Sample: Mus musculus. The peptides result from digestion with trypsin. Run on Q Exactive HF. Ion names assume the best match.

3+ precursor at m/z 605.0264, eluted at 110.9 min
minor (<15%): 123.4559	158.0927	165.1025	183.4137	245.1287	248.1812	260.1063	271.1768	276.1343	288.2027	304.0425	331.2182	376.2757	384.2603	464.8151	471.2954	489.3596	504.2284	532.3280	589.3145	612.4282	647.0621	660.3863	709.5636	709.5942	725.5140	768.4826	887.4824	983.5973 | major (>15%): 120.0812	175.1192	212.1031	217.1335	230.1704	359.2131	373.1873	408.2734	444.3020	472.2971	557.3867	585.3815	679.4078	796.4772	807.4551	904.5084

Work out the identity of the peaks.
120.08 immonium F | 158.09 y1-17 | 175.12 y1 | 212.10 PN internal | 217.13 PF-28 internal | 230.17 intact tag | 245.13 PF internal | 260.11 QM internal | 271.18 y2-17 | 276.13 FQ internal | 288.20 y2 | 331.22 a1 | 359.21 b1 | 373.19 PFQ internal | 384.26 y3-17 | 444.30 a2 | 472.30 b2 | 504.23 PFQM internal | 532.33 y4 | 557.39 a3 | 585.38 b3 | 660.39 y5 | 768.48 a5 | 796.48 b5 | 807.46 y6 | 887.48 y7-17 | 904.51 y7

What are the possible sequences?
(tmt)-ELIPNIPFQMLLR
Posterior probability: 0.99